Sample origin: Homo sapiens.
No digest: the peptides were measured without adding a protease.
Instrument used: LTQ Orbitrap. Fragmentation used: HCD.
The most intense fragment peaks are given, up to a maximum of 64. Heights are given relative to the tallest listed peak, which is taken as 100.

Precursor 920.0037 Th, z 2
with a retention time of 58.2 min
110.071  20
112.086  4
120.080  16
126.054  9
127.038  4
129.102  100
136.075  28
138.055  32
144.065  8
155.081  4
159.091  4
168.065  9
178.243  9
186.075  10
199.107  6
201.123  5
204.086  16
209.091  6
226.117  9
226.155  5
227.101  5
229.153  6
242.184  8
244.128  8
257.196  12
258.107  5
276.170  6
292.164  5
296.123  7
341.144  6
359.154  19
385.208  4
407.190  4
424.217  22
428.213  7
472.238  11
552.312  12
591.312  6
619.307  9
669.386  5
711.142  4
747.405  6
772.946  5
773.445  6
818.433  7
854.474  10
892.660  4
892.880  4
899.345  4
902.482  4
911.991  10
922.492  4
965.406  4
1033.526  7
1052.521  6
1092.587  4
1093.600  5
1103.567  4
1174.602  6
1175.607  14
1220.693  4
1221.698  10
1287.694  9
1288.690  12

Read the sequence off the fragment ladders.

A neutral mass of 1837.993 Da follows from the precursor at m/z 920.0037 with charge 2+.

y ladder (C-terminus first), start = water + proton (19.018):
y2 296.123: +277.105 = a gap consistent with N + Y
y3 424.217: +128.094 = K
y4 552.312: +128.095 = K
y? 922.492: +370.180 = an unassigned stretch
y? 1220.693: +298.201 = an unassigned stretch
Step from the final y ion to the whole peptide (MH+): 618.31 = an unassigned stretch

Here is the b series, read from the N-terminus and starting from a proton (1.007):
b2 244.128: +243.121 = a gap consistent with D + K, or G + W, or R + S
b3 359.154: +115.026 = D
b4 472.238: +113.084 = L/I
b5 619.307: +147.069 = F
b6 747.405: +128.098 = K
b7 818.433: +71.028 = A
b? 1103.567: +285.134 = a gap consistent with E + R, or V + W
b? 1174.602: +71.035 = A
b? 1287.694: +113.092 = L/I

b 818.433 plus y 922.492 differs from the neutral mass plus two protons by 99.08 = V
b 1103.567 plus y 922.492 differs from the neutral mass plus two protons by 186.05 = a gap consistent with A + D, or E + G

The steps fix [243.121]DLFKAV[186.05]ALKK[277.105], where a mass stands for residues that they leave open. Mass does not tell L from I, so L stands for either.

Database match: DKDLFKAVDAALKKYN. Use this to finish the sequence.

Gap 243.121 -> DK (243.122)
Gap 186.05 -> DA (186.064)
Gap 277.105 -> YN (277.106)
Whole peptide: calculated 1837.994 Da, measured 1837.993.

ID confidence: 99%
Assigned peaks:
y2	296.123
y3	424.217
y4	552.312
y8	922.492
y11	1220.693
b2	244.128
b3	359.154
b4	472.238
b5	619.307
b6	747.405
b7	818.433
b10	1103.567
b11	1174.602
b12	1287.694
y3-17	407.190
b2-18	226.117
b2-17	227.101
b3-18	341.144
a5	591.312
int DAA	258.107
imm(F)	120.080
imm(Y)	136.075
b12 iso1	1288.690